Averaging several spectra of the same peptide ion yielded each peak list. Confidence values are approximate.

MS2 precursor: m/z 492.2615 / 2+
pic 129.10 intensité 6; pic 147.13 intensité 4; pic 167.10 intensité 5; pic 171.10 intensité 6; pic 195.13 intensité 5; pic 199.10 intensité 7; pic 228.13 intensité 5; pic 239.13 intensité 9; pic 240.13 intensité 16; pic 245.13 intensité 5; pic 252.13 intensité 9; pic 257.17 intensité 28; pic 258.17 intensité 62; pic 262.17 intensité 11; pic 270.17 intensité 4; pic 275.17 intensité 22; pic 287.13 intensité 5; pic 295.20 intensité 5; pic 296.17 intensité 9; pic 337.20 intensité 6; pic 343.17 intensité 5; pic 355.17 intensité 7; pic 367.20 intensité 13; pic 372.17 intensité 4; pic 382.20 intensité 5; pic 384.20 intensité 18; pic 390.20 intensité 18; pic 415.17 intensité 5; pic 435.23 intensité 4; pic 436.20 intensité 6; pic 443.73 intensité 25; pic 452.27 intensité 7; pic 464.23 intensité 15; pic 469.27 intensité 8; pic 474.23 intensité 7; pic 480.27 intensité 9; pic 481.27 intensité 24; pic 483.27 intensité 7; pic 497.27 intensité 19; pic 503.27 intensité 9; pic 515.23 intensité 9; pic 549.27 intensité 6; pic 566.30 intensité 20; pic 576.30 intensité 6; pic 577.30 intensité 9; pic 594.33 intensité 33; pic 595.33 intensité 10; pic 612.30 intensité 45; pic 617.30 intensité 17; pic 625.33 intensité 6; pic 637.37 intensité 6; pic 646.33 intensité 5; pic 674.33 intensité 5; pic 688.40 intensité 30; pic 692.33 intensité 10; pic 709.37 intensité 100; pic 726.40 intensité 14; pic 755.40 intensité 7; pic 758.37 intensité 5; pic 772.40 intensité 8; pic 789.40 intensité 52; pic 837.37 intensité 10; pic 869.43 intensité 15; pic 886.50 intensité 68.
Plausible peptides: {"PPTANLDQK": "very strong"}
Monoisotopic mass: 982.5084 Da | Bonds covered: 8 of 8 | Source protein: Staphylococcal nuclease domain-containing protein 1 (Snd1, Q66X93) | Protein positions: 330-338
Labelled peaks: y1+ = 147.13, y2+ = 275.17, y3+ = 390.20, y4+ = 503.27, y4++ = 252.13, y5+ = 617.30, y6+ = 688.40, y7+ = 789.40, y8+ = 886.50, y8++ = 443.73, b2+ = 195.13, b3+ = 296.17, b4+ = 367.20, b5+ = 481.27, b6+ = 594.33, b7+ = 709.37, b8+ = 837.37, y1-H2O+ = 129.10, y2-H2O+ = 257.17, y2-NH3+ = 258.17, y3-H2O+ = 372.17, y7-NH3+ = 772.40, y8-NH3+ = 869.43, b5-NH3+ = 464.23, b6-H2O+ = 576.30, b6-NH3+ = 577.30, b7-NH3+ = 692.33, a2+ = 167.10, a6+ = 566.30, precursor-H2O++ = 483.27, b6+ isotope = 595.33

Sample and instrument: The origin of the sample is Rattus norvegicus. Frag. method: CID. Low-resolution MS/MS; allow 0.5 m/z on fragment masses.